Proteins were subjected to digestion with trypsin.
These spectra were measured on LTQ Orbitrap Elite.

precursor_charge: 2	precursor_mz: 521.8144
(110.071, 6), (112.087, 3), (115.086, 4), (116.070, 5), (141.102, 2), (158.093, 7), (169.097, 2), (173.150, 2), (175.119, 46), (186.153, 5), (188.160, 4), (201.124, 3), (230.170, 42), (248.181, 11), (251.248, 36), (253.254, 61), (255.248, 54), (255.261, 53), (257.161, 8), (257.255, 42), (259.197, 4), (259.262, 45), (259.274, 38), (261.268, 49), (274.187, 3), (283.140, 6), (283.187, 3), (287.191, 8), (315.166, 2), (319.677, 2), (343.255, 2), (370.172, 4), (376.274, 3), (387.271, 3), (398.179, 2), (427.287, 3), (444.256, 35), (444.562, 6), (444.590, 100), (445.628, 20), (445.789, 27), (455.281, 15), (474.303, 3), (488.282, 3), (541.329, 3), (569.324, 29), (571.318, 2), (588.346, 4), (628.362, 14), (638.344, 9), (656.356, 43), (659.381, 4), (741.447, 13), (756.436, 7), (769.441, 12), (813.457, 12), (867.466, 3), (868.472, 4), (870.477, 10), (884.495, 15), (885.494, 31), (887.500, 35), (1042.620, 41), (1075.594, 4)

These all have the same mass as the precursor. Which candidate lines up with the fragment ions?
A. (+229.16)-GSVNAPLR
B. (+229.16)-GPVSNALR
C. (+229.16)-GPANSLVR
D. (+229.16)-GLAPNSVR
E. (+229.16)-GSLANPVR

C
Totals of matched b and y ions: 3 for A, 4 for B, 12 for C, 5 for D and 5 for E.

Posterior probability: 99%
Peak assignments: 175.119 [y1], 274.187 [y2], 387.271 [y3], 474.303 [y4], 588.346 [y5], 659.381 [y6], 756.436 [y7], 287.191 [b1], 455.281 [b3], 569.324 [b4], 656.356 [b5], 769.441 [b6], 158.093 [y1-NH3], 257.161 [y2-NH3], 571.318 [y5-NH3], 638.344 [b5-H2O], 259.197 [a1], 427.287 [a3], 541.329 [a4], 628.362 [a5], 741.447 [a6], 1042.620 [precursor], 112.087 [imm. R-NH3], 230.170 [intact tag]